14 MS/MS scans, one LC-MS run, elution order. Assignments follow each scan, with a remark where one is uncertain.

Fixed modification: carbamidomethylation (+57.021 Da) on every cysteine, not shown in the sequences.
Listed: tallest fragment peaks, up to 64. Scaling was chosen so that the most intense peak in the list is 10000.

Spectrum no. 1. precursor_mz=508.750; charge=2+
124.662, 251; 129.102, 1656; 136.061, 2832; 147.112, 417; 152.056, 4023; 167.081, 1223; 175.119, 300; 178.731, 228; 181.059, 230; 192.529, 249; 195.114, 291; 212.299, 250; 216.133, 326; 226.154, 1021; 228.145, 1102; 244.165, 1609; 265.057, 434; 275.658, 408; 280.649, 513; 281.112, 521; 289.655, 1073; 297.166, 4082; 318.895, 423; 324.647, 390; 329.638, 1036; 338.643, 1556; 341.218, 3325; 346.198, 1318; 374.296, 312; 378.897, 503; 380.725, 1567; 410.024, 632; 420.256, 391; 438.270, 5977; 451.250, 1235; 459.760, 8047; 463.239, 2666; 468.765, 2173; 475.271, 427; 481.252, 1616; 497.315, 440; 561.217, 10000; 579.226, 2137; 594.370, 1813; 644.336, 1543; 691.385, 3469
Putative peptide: RAS[Phospho]PSPPPK - 95%
Elemental formula: C41H70N13O15P
Intensity explained: 61%
Bond coverage: 5 of 8
Protein's organism: Homo sapiens
Annotated peaks: 129.102: y_1-18 | 147.112: y_1 | 195.114: int PP | 226.154: y_2-18 | 228.145: b_2 | 244.165: y_2 | 265.057: int S[Phospho]P | 281.112: b_5-18^2 | 289.655: b_6-98^2 | 297.166: b_3-98 | 329.638: b_6-18^2 | 338.643: b_6^2 | 341.218: y_3 | 420.256: y_4-18 | 438.270: y_4 | 459.760: p-98^2 | 481.252: b_5-98 | 561.217: b_5-18 | 579.226: b_5

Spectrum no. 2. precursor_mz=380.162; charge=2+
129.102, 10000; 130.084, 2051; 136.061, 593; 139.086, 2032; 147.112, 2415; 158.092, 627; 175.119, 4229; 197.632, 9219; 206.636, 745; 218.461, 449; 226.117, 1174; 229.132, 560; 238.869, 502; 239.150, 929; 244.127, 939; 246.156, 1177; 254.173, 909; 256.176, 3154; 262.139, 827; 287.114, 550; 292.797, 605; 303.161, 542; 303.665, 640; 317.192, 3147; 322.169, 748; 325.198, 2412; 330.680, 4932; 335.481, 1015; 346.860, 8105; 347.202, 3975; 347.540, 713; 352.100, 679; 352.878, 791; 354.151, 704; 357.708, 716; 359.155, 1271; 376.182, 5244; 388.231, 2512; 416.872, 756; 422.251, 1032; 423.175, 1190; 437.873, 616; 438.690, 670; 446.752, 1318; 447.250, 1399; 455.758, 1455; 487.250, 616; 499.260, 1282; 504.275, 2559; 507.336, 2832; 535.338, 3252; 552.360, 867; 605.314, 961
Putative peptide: FGS[Phospho]AAAR - 90%
Elemental formula: C29H47N10O12P
Intensity explained: 12%
Bond coverage: 4 of 6
Protein's organism: Homo sapiens
Annotated peaks: 158.092: y_1-17 | 175.119: y_1 | 229.132: y_2-17 | 246.156: y_2 | 317.192: y_3 | 388.231: y_4

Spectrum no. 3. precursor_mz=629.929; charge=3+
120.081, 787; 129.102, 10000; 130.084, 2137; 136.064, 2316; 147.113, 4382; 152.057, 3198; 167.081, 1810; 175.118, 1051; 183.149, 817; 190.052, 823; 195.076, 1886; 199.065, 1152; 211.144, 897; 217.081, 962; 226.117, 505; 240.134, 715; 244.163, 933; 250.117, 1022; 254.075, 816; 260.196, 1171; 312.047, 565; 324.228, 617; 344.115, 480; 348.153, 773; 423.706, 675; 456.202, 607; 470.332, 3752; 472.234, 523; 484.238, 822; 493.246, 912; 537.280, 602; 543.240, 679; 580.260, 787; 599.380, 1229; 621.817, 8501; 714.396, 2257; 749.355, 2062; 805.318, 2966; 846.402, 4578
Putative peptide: KESESEDSS[Phospho]DDEPLIK - 50%; else KESESEDS[Phospho]SDDEPLIK - 40%
Protein's organism: Homo sapiens
Annotated peaks for the leading candidate: 129.102: y_1-18 | 130.084: y_1-17 | 147.113: y_1 | 240.134: b_2-18 | 260.196: y_2 | 324.228: int PLI | 456.202: b_4-18 | 470.332: y_4 | 493.246: y_9-98^2 | 543.240: b_5-18 | 599.380: y_5 | 714.396: y_6 | 805.318: b_7

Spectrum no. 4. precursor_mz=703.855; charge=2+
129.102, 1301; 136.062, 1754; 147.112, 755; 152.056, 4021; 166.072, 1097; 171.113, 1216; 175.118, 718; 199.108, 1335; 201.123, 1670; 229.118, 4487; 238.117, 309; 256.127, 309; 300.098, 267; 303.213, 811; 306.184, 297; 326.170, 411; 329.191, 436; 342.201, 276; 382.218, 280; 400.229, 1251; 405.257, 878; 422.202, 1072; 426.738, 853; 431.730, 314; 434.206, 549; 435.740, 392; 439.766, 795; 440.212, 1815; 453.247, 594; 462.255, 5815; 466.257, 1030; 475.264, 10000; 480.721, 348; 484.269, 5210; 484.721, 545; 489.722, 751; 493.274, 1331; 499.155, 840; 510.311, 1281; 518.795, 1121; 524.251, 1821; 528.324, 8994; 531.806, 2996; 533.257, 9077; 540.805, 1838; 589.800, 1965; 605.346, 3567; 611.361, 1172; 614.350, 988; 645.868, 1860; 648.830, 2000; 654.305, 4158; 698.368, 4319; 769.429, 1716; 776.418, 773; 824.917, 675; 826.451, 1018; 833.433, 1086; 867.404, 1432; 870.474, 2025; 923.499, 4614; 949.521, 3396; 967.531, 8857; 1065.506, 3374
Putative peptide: LDIPTGTT[Phospho]PQRK - 99%
Elemental formula: C57H100N17O22P
Intensity explained: 51%
Bond coverage: 7 of 11
Protein's organism: Homo sapiens
Annotated peaks: 129.102: y_1-18 | 147.112: y_1 | 171.113: int PT-28 | 199.108: int PT | 201.123: a_2 | 229.118: b_2 | 238.117: int PTG-18 | 256.127: int PTG | 303.213: y_2 | 326.170: int DIP | 342.201: b_3 | 382.218: int PQR | 434.206: y_7^2 | 435.740: y_8-98^2 | 484.269: y_9-98^2 | 510.311: y_4-18 | 524.251: y_9-18^2 | 528.324: y_4 | 533.257: y_9^2 | 540.805: y_10-98^2 | 589.800: y_10^2 | 611.361: y_5-98 | 698.368: b_7 | 769.429: y_7-98 | 867.404: y_7 | 870.474: y_8-98 | 967.531: y_9-98 | 1065.506: y_9

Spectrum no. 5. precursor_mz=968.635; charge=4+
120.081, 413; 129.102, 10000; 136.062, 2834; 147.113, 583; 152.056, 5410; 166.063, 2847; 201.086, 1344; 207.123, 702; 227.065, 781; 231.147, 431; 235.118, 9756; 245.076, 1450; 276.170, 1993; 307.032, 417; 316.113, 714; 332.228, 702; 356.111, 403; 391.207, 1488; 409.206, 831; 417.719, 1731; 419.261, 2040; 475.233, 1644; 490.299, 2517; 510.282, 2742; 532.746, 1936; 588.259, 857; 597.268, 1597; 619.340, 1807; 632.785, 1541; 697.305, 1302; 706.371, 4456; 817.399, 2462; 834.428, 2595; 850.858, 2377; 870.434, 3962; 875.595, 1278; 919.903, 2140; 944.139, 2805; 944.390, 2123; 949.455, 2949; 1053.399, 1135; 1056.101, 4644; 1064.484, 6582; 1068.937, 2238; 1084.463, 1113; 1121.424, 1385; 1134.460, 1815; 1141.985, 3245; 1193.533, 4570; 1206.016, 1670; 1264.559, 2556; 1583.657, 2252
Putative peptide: FKPHPSNMMS[Phospho]KLS[Phospho]SEDEEEDEAEDDQSEASGKK - 20%; else FKPHPSNMMS[Phospho]KLSS[Phospho]EDEEEDEAEDDQSEASGKK - 20%; else FKPHPS[Phospho]NMMS[Phospho]KLSSEDEEEDEAEDDQSEASGKK - 15%; else FKPHPS[Phospho]NMMSKLS[Phospho]SEDEEEDEAEDDQSEASGKK - 15%; else another sequence or form - 30%
Annotated peaks for the leading candidate: 120.081: imm(F) | 129.102: y_1-18 | 147.113: y_1 | 201.086: int EA | 207.123: int PH-28 | 227.065: int ED-18 | 235.118: int PH | 245.076: int ED | 276.170: b_2 | 316.113: int DEA | 332.228: y_3 | 409.206: y_8-17^2 | 417.719: y_8^2 | 419.261: y_4 | 475.233: y_9^2 | 490.299: y_5 | 510.282: b_4 | 532.746: y_10^2 | 588.259: y_11-18^2 | 597.268: y_11^2 | 619.340: y_6 | 632.785: y_12^2 | 697.305: y_13^2 | 706.371: y_7 | 817.399: y_8-17 | 834.428: y_8 | 944.139: p-98^4 | 944.390: p-98^4 13C | 949.455: y_9 | 1053.399: b_17^2 | 1064.484: y_10 | 1068.937: b_18-98^2 | 1121.424: y_29^3 | 1193.533: y_11 | 1264.559: y_12

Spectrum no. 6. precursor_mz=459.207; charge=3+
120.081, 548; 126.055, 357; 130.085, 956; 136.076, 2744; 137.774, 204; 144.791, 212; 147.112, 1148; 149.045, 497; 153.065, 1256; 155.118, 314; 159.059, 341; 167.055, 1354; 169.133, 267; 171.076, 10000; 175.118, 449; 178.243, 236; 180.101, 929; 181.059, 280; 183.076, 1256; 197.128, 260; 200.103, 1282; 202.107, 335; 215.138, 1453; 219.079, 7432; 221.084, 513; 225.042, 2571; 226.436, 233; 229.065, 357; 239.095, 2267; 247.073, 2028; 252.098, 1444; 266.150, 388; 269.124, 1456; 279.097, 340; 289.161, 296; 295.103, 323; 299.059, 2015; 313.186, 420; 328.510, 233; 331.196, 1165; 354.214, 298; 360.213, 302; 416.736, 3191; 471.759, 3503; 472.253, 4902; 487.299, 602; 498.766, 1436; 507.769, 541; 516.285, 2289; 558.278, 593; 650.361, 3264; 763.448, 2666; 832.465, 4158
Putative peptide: DMAQS[Phospho]IYRPSK - 99%
Elemental formula: C55H91N16O21PS
Intensity explained: 43%
Bond coverage: 6 of 10
Protein's organism: Homo sapiens
Annotated peaks: 130.085: y_1-17 | 136.076: imm(Y) | 147.112: y_1 | 200.103: int AQ | 219.079: a_2 | 229.065: b_2-18 | 247.073: b_2 | 313.186: y_3-18 | 331.196: y_3 | 416.736: y_7-98^2 | 487.299: y_4 | 516.285: y_9-98^2 | 650.361: y_5 | 763.448: y_6 | 832.465: y_7-98

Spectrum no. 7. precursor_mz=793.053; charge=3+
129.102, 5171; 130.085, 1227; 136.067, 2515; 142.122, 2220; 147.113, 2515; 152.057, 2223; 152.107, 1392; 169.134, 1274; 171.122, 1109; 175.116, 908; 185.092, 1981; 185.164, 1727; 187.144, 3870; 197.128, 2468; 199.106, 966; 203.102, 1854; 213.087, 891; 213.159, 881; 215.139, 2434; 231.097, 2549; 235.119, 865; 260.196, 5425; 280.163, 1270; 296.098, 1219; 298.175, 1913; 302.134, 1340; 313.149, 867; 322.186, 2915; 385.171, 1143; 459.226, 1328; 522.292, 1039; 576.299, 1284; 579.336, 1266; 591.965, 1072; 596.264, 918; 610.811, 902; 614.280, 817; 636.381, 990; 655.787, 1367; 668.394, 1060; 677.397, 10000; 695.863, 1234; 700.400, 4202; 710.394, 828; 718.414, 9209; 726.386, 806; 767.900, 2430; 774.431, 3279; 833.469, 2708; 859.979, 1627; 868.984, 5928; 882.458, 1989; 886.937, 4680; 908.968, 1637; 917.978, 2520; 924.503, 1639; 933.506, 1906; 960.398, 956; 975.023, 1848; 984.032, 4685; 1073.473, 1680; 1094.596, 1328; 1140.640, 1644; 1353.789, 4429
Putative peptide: LTTEATQT[Phospho]PVS[Phospho]NKKPVFDLK - 95%
Elemental formula: C99H167N25O38P2
Intensity explained: 51%
Bond coverage: 6 of 19
Protein's organism: Homo sapiens
Annotated peaks: 129.102: y_1-18 | 130.085: y_1-17 | 147.113: y_1 | 185.092: int TT-18 | 187.144: a_2 | 197.128: b_2-18 | 203.102: int TT | 213.087: int TE-18 | 215.139: b_2 | 231.097: int TE | 260.196: y_2 | 298.175: b_3-18 | 302.134: int TEA | 459.226: int PVFD | 522.292: y_4 | 579.336: y_10-98^2 | 677.397: y_12-98^2 | 700.400: y_6-18 | 718.414: y_6 | 726.386: y_12^2 | 767.900: y_13-98^2 | 882.458: y_15-98^2 | 917.978: y_16-98^2 | 1353.789: y_12-98

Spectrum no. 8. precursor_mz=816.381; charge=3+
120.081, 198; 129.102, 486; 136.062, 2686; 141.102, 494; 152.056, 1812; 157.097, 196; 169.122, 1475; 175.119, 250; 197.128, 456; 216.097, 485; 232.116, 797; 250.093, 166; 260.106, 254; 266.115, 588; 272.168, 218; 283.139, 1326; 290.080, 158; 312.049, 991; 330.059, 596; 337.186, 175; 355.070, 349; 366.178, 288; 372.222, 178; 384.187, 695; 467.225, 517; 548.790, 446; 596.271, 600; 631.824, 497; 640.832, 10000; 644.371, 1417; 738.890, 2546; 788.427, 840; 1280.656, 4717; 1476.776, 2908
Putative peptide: S[Phospho]VNTTECVPVPSSEHVAEIVGR - 80%; else another sequence or form - 20%
Annotated peaks: 129.102: int VG-28 | 157.097: int VG | 175.119: y_1 | 197.128: int VP | 216.097: int NT | 260.106: int CV | 283.139: b_3-98 | 290.080: int EC | 366.178: int EHV | 372.222: y_7^2 | 384.187: b_4-98 | 548.790: y_10^2 | 631.824: y_12-18^2 | 640.832: y_12^2 | 644.371: y_6 | 738.890: y_14^2 | 788.427: y_15^2 | 1280.656: y_12 | 1476.776: y_14

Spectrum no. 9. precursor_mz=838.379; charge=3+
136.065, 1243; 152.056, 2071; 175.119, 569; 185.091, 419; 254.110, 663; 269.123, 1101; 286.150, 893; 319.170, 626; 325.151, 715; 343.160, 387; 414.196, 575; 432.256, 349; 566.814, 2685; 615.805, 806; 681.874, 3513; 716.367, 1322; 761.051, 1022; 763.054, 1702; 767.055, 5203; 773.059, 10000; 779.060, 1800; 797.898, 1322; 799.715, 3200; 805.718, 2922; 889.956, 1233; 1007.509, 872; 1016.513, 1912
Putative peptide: ERPSS[Phospho]AIYPSDS[Phospho]FRQSLLGSR - 30%; else ERPSS[Phospho]AIYPSDSFRQS[Phospho]LLGSR - 25%; else ERPS[Phospho]SAIYPSDS[Phospho]FRQSLLGSR - 15%; else ERPS[Phospho]SAIYPSDSFRQS[Phospho]LLGSR - 15%; else another sequence or form - 15%
Protein's organism: Homo sapiens
Annotated peaks for the leading candidate: 175.119: y_1 | 269.123: b_2-17 | 286.150: b_2 | 319.170: y_3 | 432.256: y_4 | 566.814: y_10-98^2 | 615.805: y_10^2 | 716.367: y_13-98^2 | 797.898: y_14-98^2 | 805.718: p-98^3 | 889.956: y_16-98^2

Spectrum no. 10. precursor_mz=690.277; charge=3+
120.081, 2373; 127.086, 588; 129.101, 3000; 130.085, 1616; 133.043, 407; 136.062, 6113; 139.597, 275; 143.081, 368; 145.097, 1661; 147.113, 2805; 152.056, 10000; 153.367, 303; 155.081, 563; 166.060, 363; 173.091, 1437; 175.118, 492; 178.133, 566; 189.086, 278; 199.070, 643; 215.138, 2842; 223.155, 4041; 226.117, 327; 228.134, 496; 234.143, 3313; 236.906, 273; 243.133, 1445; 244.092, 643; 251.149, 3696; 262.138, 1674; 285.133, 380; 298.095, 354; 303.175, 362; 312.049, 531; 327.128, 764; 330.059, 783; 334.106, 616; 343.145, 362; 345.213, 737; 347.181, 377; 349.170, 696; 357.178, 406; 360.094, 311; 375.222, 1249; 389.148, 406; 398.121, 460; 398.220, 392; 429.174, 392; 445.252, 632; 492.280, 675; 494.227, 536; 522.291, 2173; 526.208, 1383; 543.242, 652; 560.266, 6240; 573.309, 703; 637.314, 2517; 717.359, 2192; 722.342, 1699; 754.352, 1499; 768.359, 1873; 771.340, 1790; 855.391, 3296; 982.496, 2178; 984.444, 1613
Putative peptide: ATSSHFS[Phospho]ASEESMDFLDK - 60%; else ATSSHFSAS[Phospho]EESMDFLDK - 15%; else ATSS[Phospho]HFSASEESMDFLDK - 10%; else ATS[Phospho]SHFSASEESMDFLDK - 10%
Protein's organism: Homo sapiens
Annotated peaks for the leading candidate: 120.081: imm(F) | 129.101: y_1-18 | 130.085: y_1-17 | 145.097: a_2 | 147.113: y_1 | 155.081: b_2-18 | 173.091: b_2 | 262.138: y_2 | 334.106: int SMD | 375.222: y_3 | 522.291: y_4 | 637.314: y_5 | 768.359: y_6 | 771.340: b_8-98 | 855.391: y_7
Likely co-fragmented peptide: HLNEIDLFHCIDPNDSK (3+), giving 234.143: y_2 | 251.149: b_2 | 349.170: y_3 | 560.266: y_5 | 722.342: b_6 | 982.496: b_8

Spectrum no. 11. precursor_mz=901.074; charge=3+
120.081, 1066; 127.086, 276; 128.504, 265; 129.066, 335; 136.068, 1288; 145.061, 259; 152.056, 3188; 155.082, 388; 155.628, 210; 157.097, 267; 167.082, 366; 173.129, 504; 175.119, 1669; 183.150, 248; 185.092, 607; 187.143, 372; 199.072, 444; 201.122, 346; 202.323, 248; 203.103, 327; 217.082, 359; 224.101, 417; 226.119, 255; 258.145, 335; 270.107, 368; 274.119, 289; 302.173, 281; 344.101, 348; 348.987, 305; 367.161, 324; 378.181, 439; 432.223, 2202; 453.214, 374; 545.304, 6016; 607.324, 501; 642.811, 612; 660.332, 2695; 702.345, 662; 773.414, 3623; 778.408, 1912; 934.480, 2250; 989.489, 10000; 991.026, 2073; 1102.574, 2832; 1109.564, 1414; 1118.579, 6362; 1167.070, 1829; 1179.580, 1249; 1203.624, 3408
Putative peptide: DGPPS[Phospho]ALGSRES[Phospho]LATLSELDLGAER - 55%; else DGPPS[Phospho]ALGS[Phospho]RESLATLSELDLGAER - 25%; else DGPPSALGS[Phospho]RES[Phospho]LATLSELDLGAER - 10%
Protein's organism: Homo sapiens
Annotated peaks for the leading candidate: 127.086: int GP-28 | 129.066: int GA | 145.061: a_2 | 155.082: int GP | 173.129: int LS-28 | 175.119: y_1 | 199.072: int SE-18 | 201.122: int LS | 217.082: int SE | 258.145: int LGS | 270.107: b_3 | 302.173: int TLS | 367.161: b_4 | 432.223: y_4 | 545.304: y_5 | 660.332: y_6 | 773.414: y_7 | 989.489: y_9 | 1102.574: y_10 | 1203.624: y_11

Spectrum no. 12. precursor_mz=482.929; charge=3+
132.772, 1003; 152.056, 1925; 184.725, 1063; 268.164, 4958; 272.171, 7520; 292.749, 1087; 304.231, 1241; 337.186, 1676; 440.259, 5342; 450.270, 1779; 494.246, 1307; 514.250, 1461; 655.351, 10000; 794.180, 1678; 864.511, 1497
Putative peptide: LSLPGLLSQVS[Phospho]PR - 90%
Elemental formula: C61H108N17O21P
Intensity explained: 68%
Bond coverage: 1 of 12
Protein's organism: Homo sapiens
Annotated peaks: 268.164: int LPG | 272.171: y_2 | 440.259: y_4-98 | 450.270: p-98^3 | 655.351: y_6-98

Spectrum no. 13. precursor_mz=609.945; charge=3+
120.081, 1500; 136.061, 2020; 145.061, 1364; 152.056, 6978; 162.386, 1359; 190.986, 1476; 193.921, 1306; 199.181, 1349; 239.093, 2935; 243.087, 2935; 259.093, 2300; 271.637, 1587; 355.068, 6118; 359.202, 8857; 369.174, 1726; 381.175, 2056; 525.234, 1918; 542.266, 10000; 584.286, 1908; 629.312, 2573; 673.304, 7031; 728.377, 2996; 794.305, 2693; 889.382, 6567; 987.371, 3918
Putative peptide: SGLEELVLSEMNS[Phospho]PSR - 90%
Elemental formula: C72H123N20O31PS
Intensity explained: 57%
Bond coverage: 5 of 15
Protein's organism: Homo sapiens
Annotated peaks: 145.061: b_2 | 259.093: int EE | 271.637: y_5-98^2 | 359.202: y_3 | 369.174: b_4-18 | 542.266: y_5-98 | 629.312: b_6 | 673.304: y_6-98 | 728.377: b_7 | 889.382: y_8-98 | 987.371: y_8

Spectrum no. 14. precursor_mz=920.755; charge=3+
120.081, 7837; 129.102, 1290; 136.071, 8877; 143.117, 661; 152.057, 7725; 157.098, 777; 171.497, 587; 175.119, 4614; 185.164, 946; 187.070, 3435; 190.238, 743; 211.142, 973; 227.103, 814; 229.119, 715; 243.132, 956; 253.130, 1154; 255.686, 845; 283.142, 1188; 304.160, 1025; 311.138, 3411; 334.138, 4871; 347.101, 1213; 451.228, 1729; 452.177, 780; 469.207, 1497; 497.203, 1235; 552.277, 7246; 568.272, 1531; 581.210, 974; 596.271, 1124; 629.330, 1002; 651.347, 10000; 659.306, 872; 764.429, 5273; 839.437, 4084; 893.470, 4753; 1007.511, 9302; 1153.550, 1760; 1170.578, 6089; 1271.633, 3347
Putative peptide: GEFYVIEYAACDATYNEIVTFER - 99%
Elemental formula: C125H178N28O41S
Intensity explained: 71%
Bond coverage: 14 of 22
Protein's organism: Homo sapiens
Annotated peaks: 120.081: imm(F) | 175.119: y_1 | 187.070: b_2 | 243.132: int IE | 283.142: int FY-28 | 304.160: y_2 | 311.138: int FY | 334.138: b_3 | 347.101: int ACD | 451.228: y_3 | 469.207: a_4 | 497.203: b_4 | 552.277: y_4 | 568.272: a_5 | 596.271: b_5 | 651.347: y_5 | 764.429: y_6 | 893.470: y_7 | 1007.511: y_8 | 1153.550: y_9-17 | 1170.578: y_9 | 1271.633: y_10

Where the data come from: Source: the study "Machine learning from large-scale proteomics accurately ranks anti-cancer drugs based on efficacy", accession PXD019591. Taxonomy: Homo sapiens. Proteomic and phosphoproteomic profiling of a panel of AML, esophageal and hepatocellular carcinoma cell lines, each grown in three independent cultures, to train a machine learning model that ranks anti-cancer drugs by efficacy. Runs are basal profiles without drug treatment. Sample conditions: material: cancer cell line. Protease: trypsin. Note that the instrument was Q Exactive Plus.